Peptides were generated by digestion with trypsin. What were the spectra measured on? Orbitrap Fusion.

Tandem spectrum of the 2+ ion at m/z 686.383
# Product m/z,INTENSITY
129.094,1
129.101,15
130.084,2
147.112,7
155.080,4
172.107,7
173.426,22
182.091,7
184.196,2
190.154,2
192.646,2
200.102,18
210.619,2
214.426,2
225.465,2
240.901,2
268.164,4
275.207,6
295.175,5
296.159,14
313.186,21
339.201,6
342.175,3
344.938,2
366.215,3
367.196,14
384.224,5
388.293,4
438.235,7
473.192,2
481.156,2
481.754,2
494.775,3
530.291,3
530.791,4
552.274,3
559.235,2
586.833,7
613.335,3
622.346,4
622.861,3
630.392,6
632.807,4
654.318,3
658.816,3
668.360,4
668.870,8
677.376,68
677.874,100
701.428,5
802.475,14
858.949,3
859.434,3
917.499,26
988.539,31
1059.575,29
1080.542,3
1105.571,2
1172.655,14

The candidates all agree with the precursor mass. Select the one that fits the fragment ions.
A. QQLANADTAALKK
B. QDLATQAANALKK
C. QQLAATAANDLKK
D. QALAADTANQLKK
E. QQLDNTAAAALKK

Candidate D.

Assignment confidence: very high
Peak labels:
129.10,y1-H2O
130.08,y1-NH3
147.11,y1
172.11,a2
182.09,b2-H2O
200.10,b2
275.21,y2
295.18,b3-H2O
296.16,b3-NH3
313.19,b3
366.22,b4-H2O
367.20,b4-NH3
384.22,b4
388.29,y3
438.24,b5-NH3
494.78,y9++
530.29,y10++
530.79,y10++ isotope
552.27,b6-H2O
586.83,y11++
613.34,b12++
622.35,y12++
630.39,y5
677.38,p-H2O++
677.87,p-NH3++
701.43,y6
802.48,y7
917.50,y8
988.54,y9
1059.58,y10
1080.54,b11-NH3
1172.66,y11